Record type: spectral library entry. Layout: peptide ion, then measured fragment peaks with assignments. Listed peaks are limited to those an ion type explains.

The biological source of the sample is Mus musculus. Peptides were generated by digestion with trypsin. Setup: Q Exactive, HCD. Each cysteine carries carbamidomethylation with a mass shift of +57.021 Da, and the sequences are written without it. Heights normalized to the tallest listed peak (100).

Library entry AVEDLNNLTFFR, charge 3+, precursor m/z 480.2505
120.0814 : 40 [immonium F]
143.1183 : 70 [a2]
171.1137 : 25 [b2]
175.1194 : 19 [y1]
200.1404 : 4 [int. LN-CO]
228.1351 : 8 [int. LN]
245.0774 : 8 [int. ED]
300.1588 : 6 [b3]
305.1611 : 13 [y2-NH3]
322.1890 : 21 [y2]
358.1598 : 5 [int. EDL]
415.1841 : 6 [b4]
469.2561 : 53 [y3]
528.2629 : 4 [b5]
570.3045 : 100 [y4]
642.3077 : 5 [b6]
683.3967 : 7 [y5]
684.3627 : 4 [y11 2+]
739.3288 : 8 [b7-NH3]
Chance of being right: 0.99